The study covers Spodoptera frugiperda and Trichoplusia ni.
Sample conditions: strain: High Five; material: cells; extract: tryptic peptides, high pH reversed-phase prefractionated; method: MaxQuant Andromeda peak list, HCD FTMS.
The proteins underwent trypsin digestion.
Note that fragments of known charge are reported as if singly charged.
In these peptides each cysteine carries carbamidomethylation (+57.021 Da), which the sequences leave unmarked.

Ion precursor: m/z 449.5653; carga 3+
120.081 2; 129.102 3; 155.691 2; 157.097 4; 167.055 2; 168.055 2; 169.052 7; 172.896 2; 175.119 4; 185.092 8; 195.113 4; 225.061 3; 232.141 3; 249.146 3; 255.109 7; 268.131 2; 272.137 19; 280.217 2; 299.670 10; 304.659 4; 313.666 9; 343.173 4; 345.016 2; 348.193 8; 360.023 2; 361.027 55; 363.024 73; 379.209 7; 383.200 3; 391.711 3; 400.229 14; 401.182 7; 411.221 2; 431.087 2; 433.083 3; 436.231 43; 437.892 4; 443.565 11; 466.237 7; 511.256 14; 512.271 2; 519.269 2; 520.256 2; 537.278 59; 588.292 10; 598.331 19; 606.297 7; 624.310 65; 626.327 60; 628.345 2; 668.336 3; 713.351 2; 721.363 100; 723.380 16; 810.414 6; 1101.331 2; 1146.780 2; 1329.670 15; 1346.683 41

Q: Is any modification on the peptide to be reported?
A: None.

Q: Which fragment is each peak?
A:
- y(1), 175.119
- y(2), 232.141
- y(3), 379.209
- y(4), 436.231
- y(5), 537.278
- y(6), 624.310
- y(7), 721.363
- y(11)³⁺, 411.221
- b(2), 272.137
- b(3), 400.229
- b(4)²⁺, 249.146
- b(5), 626.327
- b(5)²⁺, 313.666
- b(6), 723.380
- b(7), 810.414
- y(5)-H2O, 519.269
- y(5)-NH3, 520.256
- y(6)-H2O, 606.297
- b(2)-NH3, 255.109
- b(3)-NH3, 383.200
- b(5)-H2O²⁺, 304.659
- a(5), 598.331
- parent-H2O³⁺, 443.565
- parent, 1346.683
- internal PS-CO, 157.097
- internal PS, 185.092
- F immonium, 120.081

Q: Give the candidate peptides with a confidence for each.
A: DRKPEPSTGFGR 99%